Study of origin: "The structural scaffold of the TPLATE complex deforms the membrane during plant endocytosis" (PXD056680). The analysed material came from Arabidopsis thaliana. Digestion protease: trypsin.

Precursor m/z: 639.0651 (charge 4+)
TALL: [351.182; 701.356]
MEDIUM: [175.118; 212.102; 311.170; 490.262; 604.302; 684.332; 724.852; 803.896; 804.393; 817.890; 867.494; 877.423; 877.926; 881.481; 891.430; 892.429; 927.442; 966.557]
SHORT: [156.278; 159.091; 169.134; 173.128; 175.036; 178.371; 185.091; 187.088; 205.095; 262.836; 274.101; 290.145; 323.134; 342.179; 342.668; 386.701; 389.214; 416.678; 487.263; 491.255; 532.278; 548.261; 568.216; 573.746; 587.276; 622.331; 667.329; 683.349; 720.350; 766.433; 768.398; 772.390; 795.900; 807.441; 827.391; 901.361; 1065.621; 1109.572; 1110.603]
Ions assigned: 159.091 Imm-W | 175.118 y1 | 187.088 b2-H2O | 205.095 b2 | 212.102 internal PN | 290.145 y2 | 342.179 y6-H2O^2+ | 342.668 y6-NH3^2+ | 351.182 y6^2+ | 386.701 y7^2+ | 389.214 y3 | 490.262 y4 | 532.278 b5 | 568.216 internal PMHSD | 587.276 y5-NH3 | 604.302 y5 | 667.329 b12^2+ | 683.349 y6-H2O | 684.332 y6-NH3 | 701.356 y6 | 724.852 b13^2+ | 768.398 b7 | 772.390 y7 | 817.890 b14^2+ | 881.481 b8 | 891.430 b15^2+ | 1109.572 b10
Top hit: FGDLVHVLPMHSDWFAPNTVDR
Probability correct: 99%
Calculated monoisotopic mass: 2552.2271 Da
Matched intensity: 60%
Bonds covered: 15 of 21
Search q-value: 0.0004